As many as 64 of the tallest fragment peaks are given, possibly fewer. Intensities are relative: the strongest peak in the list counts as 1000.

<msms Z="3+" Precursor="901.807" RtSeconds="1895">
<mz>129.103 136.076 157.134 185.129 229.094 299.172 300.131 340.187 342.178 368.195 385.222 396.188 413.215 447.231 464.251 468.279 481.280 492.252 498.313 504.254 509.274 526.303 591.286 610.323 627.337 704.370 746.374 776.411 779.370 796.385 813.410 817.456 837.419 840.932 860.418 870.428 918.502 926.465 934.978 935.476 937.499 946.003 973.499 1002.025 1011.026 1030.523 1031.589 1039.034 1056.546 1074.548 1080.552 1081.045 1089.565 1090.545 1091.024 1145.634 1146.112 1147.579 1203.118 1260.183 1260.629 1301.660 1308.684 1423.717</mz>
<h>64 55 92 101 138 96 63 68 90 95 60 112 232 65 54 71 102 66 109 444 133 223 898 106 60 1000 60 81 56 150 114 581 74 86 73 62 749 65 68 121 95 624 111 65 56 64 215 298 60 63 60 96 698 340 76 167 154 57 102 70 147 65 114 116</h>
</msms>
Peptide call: LANNLTGEPIEKDYNLTILSGGQSR [very strong, 99%]
Calculated monoisotopic mass: 2702.3875 Da; Bonds covered: 18 of 24; Protein: ABC transporter ATPase subunit (MMP0272, Q6M0J8); Measured neutral mass: 2702.399 Da; Order not fixed by the main ion series: L1-A2, G7-E8, P9-I10, G22-R25
Interpreted peaks:
136.08: imm(Y)
157.13: a_2
185.13: b_2
229.09: int. NN
299.17: b_3
300.13: int. ANN
340.19: int. EPI
342.18: int. NNL
385.22: a_4
396.19: b_4-NH3
413.22: b_4
447.23: y_4
504.25: y_5
509.27: b_5-NH3
526.30: b_5
591.29: y_6
610.32: b_6-NH3
704.37: y_7
746.37: int. PIEKDY
776.41: y_14²⁺
796.39: b_8-NH3
813.41: b_8
817.46: y_8
840.93: y_15²⁺
918.50: y_9
934.98: b_17-H2O²⁺
935.48: b_17-NH3²⁺
946.00: y_17²⁺
1030.52: y_19-NH3²⁺
1031.59: y_10
1039.03: y_19²⁺
1080.55: y_20-H2O²⁺
1081.05: y_20-NH3²⁺
1089.57: y_20²⁺
1145.63: y_11
1203.12: y_22²⁺
1308.68: y_12
1423.72: y_13

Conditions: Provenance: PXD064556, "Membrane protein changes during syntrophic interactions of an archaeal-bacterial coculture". The study covers Nitratidesulfovibrio vulgaris str. Hildenborough and Methanococcus maripaludis S2. Conditions of this sample: treatment: monoculture; material: whole cells; medium: CCMA medium, anaerobic, 37 °C; time: stationary phase. Digestion of the proteins employed trypsin. The instrument was Orbitrap Exploris 480, and the fragmentation method was HCD.